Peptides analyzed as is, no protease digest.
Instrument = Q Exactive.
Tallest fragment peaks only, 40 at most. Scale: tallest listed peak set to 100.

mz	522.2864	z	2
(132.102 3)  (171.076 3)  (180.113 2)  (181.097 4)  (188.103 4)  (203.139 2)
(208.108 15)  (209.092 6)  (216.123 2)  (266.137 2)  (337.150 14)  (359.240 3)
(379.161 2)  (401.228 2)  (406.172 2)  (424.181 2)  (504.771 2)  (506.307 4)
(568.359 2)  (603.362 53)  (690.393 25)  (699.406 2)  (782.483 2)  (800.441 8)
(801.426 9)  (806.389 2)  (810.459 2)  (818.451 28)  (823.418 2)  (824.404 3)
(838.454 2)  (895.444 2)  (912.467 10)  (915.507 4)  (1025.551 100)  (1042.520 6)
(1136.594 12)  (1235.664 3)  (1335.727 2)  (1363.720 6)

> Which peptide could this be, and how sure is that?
{"QPQSPFRAL": "secure"}

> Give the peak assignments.
mz,ion
132.102,y1
203.139,y2
208.108,b2-H2O
209.092,b2-NH3
337.150,b3-NH3
359.240,y3
401.228,internal PFR
424.181,b4-NH3
506.307,y4
603.362,y5
690.393,y6
800.441,y7-H2O
801.426,y7-NH3
818.451,y7
823.418,b7-H2O
824.404,b7-NH3
895.444,b8-NH3
912.467,b8
915.507,y8